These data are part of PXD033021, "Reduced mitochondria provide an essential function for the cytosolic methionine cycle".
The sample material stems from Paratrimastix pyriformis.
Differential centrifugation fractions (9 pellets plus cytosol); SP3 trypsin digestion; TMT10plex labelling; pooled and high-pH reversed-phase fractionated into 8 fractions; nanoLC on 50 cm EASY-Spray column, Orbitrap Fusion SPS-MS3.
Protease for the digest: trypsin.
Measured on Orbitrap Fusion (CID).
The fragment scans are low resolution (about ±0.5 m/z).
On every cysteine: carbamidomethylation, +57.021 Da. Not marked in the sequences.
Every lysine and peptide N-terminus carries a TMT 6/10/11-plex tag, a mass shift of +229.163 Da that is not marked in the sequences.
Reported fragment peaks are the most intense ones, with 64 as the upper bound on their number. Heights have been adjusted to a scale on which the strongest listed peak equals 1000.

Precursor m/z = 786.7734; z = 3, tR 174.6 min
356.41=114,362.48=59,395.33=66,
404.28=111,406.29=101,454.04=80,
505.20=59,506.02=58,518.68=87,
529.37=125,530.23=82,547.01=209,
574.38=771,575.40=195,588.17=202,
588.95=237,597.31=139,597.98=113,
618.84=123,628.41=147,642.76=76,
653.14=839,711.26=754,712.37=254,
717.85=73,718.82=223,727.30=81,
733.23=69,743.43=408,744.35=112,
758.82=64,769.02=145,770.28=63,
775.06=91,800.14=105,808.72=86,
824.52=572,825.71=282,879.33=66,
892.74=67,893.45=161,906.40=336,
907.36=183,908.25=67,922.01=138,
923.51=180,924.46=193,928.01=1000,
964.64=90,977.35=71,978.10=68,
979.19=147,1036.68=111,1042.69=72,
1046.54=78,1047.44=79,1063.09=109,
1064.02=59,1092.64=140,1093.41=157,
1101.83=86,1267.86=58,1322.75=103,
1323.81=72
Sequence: SVLVDYWTELVLHGLQTR
Conf.: 99%
Could also be: n/a
Calculated monoisotopic mass: 2357.2946 Da | Mass error: +1.6 ppm | Bonds covered: 10 of 17 | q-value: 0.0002 | Taxon: Paratrimastix pyriformis | Observed mass: 2357.298 Da | Order not shown by the fragments: S1-L3, T8-E9, V11-L12, G14-L15, Q16-R18
Ions assigned: {"404.28": "y3", "574.38": "y5", "711.26": "y6", "356.41": "y6^2+", "923.51": "y8", "1036.68": "y9", "518.68": "y9^2+", "727.30": "y12^2+", "808.72": "y13^2+", "529.37": "b3", "628.41": "b4", "743.43": "b5", "906.40": "b6", "547.01": "b7^2+", "1322.75": "b9", "893.45": "b13^2+", "717.85": "y12-H2O^2+", "653.14": "b9-H2O^2+", "758.82": "b11-H2O^2+", "824.52": "y7 or b12^2+", "1092.64": "b7 or b17^2+", "575.40": "y5 13C", "712.37": "y6 13C", "744.35": "b5 13C", "907.36": "b6 13C", "1323.81": "b9 13C"}